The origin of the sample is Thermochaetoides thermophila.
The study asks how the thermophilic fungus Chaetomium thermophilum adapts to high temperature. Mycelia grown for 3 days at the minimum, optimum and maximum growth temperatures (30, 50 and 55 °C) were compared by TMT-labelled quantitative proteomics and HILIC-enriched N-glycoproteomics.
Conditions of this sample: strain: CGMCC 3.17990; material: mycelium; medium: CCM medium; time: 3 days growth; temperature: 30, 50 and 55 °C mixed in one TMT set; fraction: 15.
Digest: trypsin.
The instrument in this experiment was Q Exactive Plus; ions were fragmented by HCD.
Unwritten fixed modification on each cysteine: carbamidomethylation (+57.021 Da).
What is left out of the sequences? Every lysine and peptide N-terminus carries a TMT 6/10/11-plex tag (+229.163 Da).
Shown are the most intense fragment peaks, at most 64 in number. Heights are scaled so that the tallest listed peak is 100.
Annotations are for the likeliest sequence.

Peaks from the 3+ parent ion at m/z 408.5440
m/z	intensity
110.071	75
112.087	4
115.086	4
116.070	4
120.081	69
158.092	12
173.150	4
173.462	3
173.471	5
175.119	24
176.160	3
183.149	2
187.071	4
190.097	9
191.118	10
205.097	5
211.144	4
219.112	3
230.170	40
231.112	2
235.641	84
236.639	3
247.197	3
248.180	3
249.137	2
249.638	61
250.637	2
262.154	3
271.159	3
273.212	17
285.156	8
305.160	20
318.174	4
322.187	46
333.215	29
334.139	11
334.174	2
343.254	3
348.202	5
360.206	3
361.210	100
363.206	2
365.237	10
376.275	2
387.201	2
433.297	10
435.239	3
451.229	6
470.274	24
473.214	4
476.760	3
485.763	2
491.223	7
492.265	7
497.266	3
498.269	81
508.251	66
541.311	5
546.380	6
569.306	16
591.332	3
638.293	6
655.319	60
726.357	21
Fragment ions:
imm. H: 110.071
imm. R-NH3: 112.087
imm. F: 120.081
y1-NH3: 158.092
y1: 175.119
internal GE: 187.071
internal FG: 205.097
y5(3+): 219.112
intact tag: 230.170
b2(2+): 249.638
b3(2+): 285.156
y2-NH3: 305.160
y2: 322.187
a1: 333.215
internal FGE: 334.139
b1: 361.210
b5(2+): 387.201
y3: 451.229
a2: 470.274
y4-NH3: 491.223
b2: 498.269
y4: 508.251
a3: 541.311
b3: 569.306
y5-NH3: 638.293
y5: 655.319
y6: 726.357
Sequences that fit: {"MHAFGEFR": "99%"}
Modifications: only the fixed ones
Molecular formula: C53[13C]4H83N14[15N]O13S
Matched intensity: 77%
From protein: Mediator of RNA polymerase II transcription subunit 10 (MED10, G0S431)
Residues: 111-118
Species: Chaetomium thermophilum
Precursor neutral mass: 1222.610 Da